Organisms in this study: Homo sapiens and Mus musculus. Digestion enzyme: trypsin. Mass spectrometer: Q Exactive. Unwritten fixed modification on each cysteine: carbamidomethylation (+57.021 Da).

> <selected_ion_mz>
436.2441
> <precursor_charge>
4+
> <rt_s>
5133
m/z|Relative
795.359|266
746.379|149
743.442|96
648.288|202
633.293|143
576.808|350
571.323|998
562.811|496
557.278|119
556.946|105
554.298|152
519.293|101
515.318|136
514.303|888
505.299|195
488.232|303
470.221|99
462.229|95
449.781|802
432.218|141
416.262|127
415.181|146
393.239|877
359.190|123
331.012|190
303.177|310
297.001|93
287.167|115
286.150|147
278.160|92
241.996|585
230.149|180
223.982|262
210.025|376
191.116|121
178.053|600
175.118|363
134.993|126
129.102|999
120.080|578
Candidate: TKEEINELNRVIQR
Certainty: firm, 99%
Modified residues: none | Theoretical neutral mass: 1740.9482 Da | Share of listed intensity explained: 48% | Cleavages seen: 10 of 13 | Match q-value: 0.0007 | Order not shown by the fragments: T1-K2, N9-V11
Matched peaks: y1 (175.118), b2 (230.149), y2-NH3 (286.150), y2 (303.177), b3 (359.190), y6^2 (393.239), y3 (416.262), y7^2 (449.781), b4-H2O (470.221), b4 (488.232), y8-H2O^2 (505.299), y8^2 (514.303), y9-NH3^2 (562.811), y9^2 (571.323)
Apparently also in the isolation window: AFREEAIKFSEEQR (4+, m/z 435.72): y3 (432.218), b5 (633.293), y5 (648.288), y6 (795.359)